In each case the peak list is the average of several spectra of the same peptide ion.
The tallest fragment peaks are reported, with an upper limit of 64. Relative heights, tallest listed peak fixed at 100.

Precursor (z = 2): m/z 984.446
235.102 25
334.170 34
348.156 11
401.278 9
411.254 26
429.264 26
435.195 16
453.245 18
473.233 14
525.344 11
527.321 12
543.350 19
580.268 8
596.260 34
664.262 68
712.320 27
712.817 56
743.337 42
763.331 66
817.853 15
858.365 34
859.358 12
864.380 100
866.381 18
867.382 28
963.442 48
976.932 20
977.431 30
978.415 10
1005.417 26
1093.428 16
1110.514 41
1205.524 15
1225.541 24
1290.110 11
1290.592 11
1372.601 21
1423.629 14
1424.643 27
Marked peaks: 435.195 (y3+ +C[+57.0215]QK) | 664.262 (y5+ +DN) | 763.331 (y6+ +V) | 864.380 (y7+ +T) | 963.442 (y8+ +V) | 1110.514 (y9+ +F) | 1225.541 (y10+ +D) | 1372.601 (y11+ +F) | 817.853 (y13++ +FD) | 867.382 (y14++ +V) | 235.102 (b2+ +YA) | 334.170 (b3+ +V) | 596.260 (b5+ +FD) | 743.337 (b6+ +F) | 858.365 (b7+ +D) | 1005.417 (b8+ +F) | 1205.524 (b10+ +VT) | 977.431 (a8+) | 859.358 (b7+ M+1)
Rank 1: YAVFDFDFVTVDNC[+57.0215]QK (very high)
Chemical formula: C90H126N20O28S
Calculated monoisotopic mass: 1966.8771 Da
Matched intensity: 65%
Bonds covered: 10 of 15

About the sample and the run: Sample species: Zea mays. Fragmentation by CID.